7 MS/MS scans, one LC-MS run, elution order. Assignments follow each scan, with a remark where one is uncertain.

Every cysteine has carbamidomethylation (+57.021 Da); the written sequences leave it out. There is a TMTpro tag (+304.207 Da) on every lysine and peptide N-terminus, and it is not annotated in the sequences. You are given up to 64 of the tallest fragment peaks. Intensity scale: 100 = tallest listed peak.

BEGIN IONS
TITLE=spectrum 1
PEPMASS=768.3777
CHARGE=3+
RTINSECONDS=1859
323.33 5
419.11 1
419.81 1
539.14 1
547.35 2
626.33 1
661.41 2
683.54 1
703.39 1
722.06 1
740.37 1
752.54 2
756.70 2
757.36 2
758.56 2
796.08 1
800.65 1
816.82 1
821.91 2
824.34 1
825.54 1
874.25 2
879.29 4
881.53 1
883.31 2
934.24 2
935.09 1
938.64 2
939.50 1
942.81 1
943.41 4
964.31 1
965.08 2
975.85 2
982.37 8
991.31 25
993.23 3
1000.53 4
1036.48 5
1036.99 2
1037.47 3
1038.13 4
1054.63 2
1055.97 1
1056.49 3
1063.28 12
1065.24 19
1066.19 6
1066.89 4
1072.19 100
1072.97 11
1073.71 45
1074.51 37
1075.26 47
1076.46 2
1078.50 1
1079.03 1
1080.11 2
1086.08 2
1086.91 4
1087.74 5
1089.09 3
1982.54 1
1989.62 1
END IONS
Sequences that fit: no reliable match

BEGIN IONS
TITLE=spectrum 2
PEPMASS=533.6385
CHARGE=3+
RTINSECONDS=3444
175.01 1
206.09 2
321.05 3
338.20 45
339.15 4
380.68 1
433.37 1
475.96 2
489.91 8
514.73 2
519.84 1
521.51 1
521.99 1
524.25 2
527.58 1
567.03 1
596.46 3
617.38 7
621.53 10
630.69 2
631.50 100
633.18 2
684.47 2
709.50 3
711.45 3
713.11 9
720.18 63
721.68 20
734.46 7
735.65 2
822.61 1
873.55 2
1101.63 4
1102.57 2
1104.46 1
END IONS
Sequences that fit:
- QYLLRPGEYR, almost certain, 99%
Mods: only the fixed ones | Chemical formula: C67[13C]7H116N18[15N]2O19 | Bond coverage: 5 of 9 | Residues whose order the peaks leave open: Q1-Y2, L4-R5, P6-E8
Ion assignments: y(2) (338.20), b(5)++ (489.91), b(2) (596.46), y(5) (621.53), b(8)++ (631.50), b(3) (709.50), b(9)++ (713.11)

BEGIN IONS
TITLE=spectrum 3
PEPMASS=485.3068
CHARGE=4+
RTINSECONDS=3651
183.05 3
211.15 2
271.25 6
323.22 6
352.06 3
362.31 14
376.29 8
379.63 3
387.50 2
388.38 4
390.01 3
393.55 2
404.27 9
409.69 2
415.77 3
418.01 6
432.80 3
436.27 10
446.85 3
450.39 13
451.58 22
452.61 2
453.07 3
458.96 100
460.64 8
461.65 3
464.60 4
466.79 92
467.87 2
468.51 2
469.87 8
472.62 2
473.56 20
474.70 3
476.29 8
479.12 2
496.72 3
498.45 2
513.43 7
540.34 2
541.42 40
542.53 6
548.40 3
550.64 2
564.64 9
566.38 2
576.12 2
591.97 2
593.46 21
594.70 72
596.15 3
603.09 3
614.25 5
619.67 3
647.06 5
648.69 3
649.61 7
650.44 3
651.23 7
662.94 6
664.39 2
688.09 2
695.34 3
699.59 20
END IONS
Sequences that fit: unassigned

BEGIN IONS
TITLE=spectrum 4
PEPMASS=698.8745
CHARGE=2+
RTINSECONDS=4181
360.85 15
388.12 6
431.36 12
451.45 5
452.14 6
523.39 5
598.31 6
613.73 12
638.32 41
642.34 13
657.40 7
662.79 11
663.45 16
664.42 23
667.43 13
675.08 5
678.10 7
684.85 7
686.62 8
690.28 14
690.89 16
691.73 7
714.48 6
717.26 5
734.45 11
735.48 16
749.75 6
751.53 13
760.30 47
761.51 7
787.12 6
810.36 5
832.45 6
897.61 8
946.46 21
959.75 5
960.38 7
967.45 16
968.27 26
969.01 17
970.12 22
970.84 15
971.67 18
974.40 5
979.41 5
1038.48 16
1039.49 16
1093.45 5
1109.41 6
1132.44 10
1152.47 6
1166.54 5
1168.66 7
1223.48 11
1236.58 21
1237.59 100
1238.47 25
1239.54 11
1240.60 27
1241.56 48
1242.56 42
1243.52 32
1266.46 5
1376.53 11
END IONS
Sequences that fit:
- NEDFVEIAR, less likely, 35%
Ion assignments: b(3) (663.45), y(6)-NH3 (717.26), y(6) (734.45), b(4) (810.36), y(7)-NH3 (832.45), y(8)-H2O (960.38), b(6) (1038.48)

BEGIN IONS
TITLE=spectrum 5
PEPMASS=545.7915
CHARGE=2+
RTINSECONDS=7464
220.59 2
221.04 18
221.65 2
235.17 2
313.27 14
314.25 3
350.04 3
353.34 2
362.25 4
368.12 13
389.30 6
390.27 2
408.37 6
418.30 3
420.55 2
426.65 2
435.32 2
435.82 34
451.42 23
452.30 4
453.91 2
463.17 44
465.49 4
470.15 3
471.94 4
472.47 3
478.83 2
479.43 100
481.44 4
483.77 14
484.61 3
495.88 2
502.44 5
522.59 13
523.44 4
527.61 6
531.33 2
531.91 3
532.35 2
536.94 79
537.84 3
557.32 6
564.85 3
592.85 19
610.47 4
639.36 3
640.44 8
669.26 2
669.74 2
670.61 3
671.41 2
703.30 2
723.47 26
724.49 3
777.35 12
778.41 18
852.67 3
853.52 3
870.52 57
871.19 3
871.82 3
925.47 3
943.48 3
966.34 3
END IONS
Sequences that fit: not identified

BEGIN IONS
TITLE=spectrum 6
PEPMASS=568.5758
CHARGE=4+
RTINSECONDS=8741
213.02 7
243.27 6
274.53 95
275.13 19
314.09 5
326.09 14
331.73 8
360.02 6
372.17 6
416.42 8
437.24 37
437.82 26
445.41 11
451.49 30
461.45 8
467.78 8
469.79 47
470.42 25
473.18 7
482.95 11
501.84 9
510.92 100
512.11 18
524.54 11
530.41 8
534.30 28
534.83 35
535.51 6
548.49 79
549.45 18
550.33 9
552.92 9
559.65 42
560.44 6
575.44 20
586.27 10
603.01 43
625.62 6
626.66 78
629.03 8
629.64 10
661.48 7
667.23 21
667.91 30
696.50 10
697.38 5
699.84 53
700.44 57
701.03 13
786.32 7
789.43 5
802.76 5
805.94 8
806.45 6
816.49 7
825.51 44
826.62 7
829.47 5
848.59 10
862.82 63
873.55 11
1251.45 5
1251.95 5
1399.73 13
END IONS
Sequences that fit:
- YVEELEALFPDLPK, almost certain, 99%
Mods: only the fixed ones | Chemical formula: C95[13C]14H169N17[15N]4O30 | Bond coverage: 9 of 13 | Taxon: Mus musculus | Residues whose order the peaks leave open: Y1-E3, A7-L8, P10-D11
Ion assignments: y(5)++ (437.24), y(1) (451.49), y(6)++ (510.92), y(2)-H2O (530.41), y(2) (548.49), y(8)++ (603.01), b(8)++ (626.66), y(3) (661.48), y(9)++ (667.23), b(3) (696.50), b(3) isotope (697.38), b(9)++ (699.84), b(11)++ (805.94), b(4) (825.51), b(4) isotope (826.62), b(12)++ (862.82), y(5) (873.55), b(8) (1251.95)

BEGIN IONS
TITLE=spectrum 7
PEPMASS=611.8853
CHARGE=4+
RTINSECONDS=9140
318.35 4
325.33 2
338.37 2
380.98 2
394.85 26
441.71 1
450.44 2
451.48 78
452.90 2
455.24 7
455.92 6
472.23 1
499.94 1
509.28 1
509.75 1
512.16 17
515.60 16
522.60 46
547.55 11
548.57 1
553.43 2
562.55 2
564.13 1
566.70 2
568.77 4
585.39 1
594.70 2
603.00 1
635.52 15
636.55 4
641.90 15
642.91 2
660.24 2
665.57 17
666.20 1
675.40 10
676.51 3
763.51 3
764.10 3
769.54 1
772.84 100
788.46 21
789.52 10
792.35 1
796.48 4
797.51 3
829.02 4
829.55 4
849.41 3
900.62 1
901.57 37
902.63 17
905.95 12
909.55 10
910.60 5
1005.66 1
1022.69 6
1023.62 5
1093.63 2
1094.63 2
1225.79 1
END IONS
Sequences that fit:
- EQLIIPQVPLFNILAK, almost certain, 99%
Mods: only the fixed ones | Chemical formula: C104[13C]14H196N22[15N]4O28 | Bond coverage: 8 of 15 | Taxon: Mus musculus | Residues whose order the peaks leave open: E1-L3, P6-Q7, P9-I13
Ion assignments: y(3)++ (318.35), b(4)++ (394.85), y(1) (451.48), y(2) (522.60), y(3) (635.52), y(3) isotope (636.55), y(9)++ (660.24), b(3) (675.40), b(3) isotope (676.51), y(11)++ (772.84), b(4) (788.46), b(4) isotope (789.52), y(12)++ (829.02), b(5) (901.57), b(5) isotope (902.63), b(13)++ (905.95), b(8) (1225.79)

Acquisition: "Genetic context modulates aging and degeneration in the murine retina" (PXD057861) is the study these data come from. Source species: Mus musculus. Experimental condition: material: retina; mixed conditions: nine mouse strains at 4, 12 and 18 months, both sexes, plus pooled carrier channel. The proteins were cleaved with trypsin. For these measurements the instrument was Orbitrap Eclipse and fragmentation was done by CID. Fragments were measured at unit resolution, so match them within 0.5 m/z.